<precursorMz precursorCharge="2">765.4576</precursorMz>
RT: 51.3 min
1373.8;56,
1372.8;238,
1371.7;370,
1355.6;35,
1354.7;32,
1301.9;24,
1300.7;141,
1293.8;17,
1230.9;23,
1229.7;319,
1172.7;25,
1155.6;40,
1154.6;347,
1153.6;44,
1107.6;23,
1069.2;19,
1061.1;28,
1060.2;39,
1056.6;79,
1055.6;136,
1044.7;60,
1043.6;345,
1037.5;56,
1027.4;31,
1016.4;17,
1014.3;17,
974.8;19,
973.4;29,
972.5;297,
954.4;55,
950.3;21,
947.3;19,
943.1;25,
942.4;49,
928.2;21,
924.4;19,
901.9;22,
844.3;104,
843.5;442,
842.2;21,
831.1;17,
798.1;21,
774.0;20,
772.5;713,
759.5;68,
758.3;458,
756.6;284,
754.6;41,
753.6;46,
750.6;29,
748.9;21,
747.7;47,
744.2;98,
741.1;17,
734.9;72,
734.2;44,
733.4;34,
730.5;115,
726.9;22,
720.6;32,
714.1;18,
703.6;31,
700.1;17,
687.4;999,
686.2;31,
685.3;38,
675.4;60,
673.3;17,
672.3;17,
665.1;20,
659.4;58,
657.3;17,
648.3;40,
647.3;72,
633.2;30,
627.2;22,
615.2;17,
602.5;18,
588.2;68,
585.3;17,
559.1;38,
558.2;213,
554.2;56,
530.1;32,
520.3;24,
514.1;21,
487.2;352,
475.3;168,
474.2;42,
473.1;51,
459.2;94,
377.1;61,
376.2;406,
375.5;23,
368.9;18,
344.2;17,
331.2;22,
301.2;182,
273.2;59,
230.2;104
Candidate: (tmt)-AWAEAPSLVK(tmt)
Est. probability: 99%
Close rivals: none
Mods: a TMT 6/10/11-plex tag on the N-terminus and a TMT 6/10/11-plex tag on K10; Molecular formula: C66[13C]8H118N14[15N]2O18; Precursor error: -0.8 ppm; Matched intensity: 70%; Bond coverage: 9 of 9; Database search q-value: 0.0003; Residues whose order the peaks leave open: none
Annotation: 273.2 is a1, 301.2 is b1, 376.2 is y1, 377.1 is y1 M+1, 459.2 is a2, 475.3 is y2, 487.2 is b2, 558.2 is b3, 559.1 is b3 M+1, 588.2 is y3, 659.4 is a4, 675.4 is y4, 687.4 is b4, 756.6 is parent-H2O(2+), 758.3 is b5, 759.5 is b5 M+1, 772.5 is y5, 843.5 is y6, 844.3 is y6 M+1, 942.4 is b7, 954.4 is y7-H2O, 972.5 is y7, 973.4 is y7 M+1, 1037.5 is b8-H2O, 1043.6 is y8, 1044.7 is y8 M+1, 1055.6 is b8, 1056.6 is b8 M+1, 1154.6 is b9, 1155.6 is b9 M+1, 1229.7 is y9, 1230.9 is y9 M+1

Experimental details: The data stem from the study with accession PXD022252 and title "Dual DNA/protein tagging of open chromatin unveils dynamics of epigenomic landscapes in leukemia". Species: Homo sapiens. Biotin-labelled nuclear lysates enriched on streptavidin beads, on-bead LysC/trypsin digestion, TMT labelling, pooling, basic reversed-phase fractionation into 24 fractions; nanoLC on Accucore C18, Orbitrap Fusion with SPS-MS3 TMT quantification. The proteins underwent trypsin digestion. For these measurements the instrument was LTQ Orbitrap and fragmentation was done by CID. Fragments were measured at unit resolution, so match them within 0.5 m/z.